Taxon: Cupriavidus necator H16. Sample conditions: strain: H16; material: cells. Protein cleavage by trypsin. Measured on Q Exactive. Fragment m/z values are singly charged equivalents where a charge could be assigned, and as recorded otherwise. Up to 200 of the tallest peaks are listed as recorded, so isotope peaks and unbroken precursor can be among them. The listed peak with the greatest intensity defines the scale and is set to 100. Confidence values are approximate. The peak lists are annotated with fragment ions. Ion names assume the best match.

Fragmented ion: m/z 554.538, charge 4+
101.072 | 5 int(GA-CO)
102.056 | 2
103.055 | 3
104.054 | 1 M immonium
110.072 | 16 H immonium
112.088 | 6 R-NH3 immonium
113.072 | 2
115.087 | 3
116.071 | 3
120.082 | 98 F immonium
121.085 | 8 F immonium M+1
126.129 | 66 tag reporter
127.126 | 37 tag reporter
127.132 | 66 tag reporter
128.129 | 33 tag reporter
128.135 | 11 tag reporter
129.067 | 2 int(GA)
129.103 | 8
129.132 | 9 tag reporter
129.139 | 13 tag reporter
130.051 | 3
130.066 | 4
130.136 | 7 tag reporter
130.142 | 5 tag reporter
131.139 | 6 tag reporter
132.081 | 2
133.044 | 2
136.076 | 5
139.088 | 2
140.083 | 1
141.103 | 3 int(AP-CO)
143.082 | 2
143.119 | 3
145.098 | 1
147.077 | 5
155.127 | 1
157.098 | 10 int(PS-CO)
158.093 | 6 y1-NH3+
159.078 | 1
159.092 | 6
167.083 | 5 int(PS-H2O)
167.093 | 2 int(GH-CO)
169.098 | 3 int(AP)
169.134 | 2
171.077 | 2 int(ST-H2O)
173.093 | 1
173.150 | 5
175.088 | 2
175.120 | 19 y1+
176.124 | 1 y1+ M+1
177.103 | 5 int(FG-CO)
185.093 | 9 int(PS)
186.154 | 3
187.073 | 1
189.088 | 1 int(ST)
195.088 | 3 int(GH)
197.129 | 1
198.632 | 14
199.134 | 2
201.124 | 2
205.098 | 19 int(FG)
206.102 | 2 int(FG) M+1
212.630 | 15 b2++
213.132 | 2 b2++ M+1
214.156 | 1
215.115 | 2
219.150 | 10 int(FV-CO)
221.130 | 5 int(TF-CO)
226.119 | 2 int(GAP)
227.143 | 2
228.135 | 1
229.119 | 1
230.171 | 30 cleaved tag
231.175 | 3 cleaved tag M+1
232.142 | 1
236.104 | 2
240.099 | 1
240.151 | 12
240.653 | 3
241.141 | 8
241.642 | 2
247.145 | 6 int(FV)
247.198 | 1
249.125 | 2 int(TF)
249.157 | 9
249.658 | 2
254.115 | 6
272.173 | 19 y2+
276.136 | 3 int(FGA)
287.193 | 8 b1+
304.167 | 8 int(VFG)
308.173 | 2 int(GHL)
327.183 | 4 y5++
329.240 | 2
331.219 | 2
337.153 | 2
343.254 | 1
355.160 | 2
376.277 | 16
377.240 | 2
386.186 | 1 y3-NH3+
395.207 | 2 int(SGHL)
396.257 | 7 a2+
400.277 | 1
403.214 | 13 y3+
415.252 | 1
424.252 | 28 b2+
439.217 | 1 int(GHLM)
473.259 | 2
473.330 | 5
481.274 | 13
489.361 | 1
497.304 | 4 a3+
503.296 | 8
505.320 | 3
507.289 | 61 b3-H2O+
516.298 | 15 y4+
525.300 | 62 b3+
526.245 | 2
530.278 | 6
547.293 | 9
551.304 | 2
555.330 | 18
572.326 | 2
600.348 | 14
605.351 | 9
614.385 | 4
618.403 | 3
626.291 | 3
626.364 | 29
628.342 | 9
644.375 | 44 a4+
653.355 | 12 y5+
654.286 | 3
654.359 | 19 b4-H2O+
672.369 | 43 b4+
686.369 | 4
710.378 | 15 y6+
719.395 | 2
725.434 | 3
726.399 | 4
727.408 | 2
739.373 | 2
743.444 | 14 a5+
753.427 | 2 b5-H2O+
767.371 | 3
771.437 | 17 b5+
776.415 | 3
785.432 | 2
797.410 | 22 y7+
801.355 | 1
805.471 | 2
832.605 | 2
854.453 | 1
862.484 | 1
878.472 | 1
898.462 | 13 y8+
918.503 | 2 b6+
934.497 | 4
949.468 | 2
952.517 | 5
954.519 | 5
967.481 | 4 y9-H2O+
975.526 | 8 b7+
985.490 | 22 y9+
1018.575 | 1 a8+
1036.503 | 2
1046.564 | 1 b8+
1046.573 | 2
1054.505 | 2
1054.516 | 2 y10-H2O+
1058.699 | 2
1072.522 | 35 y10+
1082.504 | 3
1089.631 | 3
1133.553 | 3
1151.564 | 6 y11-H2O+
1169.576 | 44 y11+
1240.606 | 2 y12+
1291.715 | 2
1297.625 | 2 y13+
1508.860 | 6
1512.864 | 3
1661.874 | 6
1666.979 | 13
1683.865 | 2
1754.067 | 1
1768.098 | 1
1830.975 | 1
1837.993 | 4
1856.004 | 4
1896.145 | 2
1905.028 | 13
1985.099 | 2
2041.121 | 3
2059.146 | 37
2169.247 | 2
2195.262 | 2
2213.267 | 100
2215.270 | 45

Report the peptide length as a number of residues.
Its length is 19 residues.

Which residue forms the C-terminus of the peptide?
Arginine, written R.

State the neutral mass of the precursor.
2214.123 Da, which is the difference m/z − 1.00728 multiplied by 4.

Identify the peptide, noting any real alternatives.
[+229.1629]-GHTFVFGAPSSTSGHLMPR (confident)

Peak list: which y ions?
y1, y2, y3, y4, y5, y6, y7, y8, y9, y10, y11, y12 and y13.

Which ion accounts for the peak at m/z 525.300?
m/z: 525.300 | Ion: b3+ | Description: the first 3 residues (GHT), charge 1+